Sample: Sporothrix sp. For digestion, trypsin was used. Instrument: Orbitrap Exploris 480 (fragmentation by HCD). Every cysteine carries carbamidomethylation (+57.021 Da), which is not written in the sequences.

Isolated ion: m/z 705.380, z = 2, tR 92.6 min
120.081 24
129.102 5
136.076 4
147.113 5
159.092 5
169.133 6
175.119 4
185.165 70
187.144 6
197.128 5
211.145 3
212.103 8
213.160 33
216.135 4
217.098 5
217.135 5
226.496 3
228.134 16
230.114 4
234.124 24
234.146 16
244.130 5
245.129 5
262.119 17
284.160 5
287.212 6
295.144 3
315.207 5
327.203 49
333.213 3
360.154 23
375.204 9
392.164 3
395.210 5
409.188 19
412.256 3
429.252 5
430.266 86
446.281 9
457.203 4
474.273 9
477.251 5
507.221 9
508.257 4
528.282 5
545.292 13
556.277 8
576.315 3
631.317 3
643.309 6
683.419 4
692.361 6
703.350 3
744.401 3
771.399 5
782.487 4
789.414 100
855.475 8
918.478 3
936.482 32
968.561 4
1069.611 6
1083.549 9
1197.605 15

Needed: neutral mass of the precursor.
Evaluating 2 × (m/z − 1.00728) gives 1408.745 Da.

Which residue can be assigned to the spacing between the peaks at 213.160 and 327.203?
The match is asparagine (N): gap 114.043, residue mass 114.043.

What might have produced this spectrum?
{"VINFFPFDPVSK": 0.99}

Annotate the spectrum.
mz,ion
120.081,F immonium
129.102,y1-H2O+
147.113,y1+
169.133,PV-CO internal
185.165,a2+
197.128,PV internal
213.160,b2+
216.135,y2-H2O+
217.135,FP-CO internal
228.134,IN internal
234.124,NF-CO internal
234.146,y2+
245.129,FP internal
262.119,NF internal
284.160,PVS internal
295.144,FF internal
327.203,b3+
333.213,y3+
360.154,PFD internal
375.204,INF internal
395.210,y7++
409.188,NFF internal
412.256,y4-H2O+
430.266,y4+
474.273,b4+
507.221,FPFD internal
545.292,y5+
556.277,PFDPV internal
643.309,PFDPVS internal
692.361,y6+
771.399,y7-H2O+
789.414,y7+
918.478,y8-H2O+
936.482,y8+
1083.549,y9+

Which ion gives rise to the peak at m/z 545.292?
What appears at m/z 545.292 is y5+, namely the last 5 residues (DPVSK), charge 1+.

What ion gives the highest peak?
Ion: y7+. m/z: 789.414. Corresponds to the last 7 residues (PFDPVSK), charge 1+.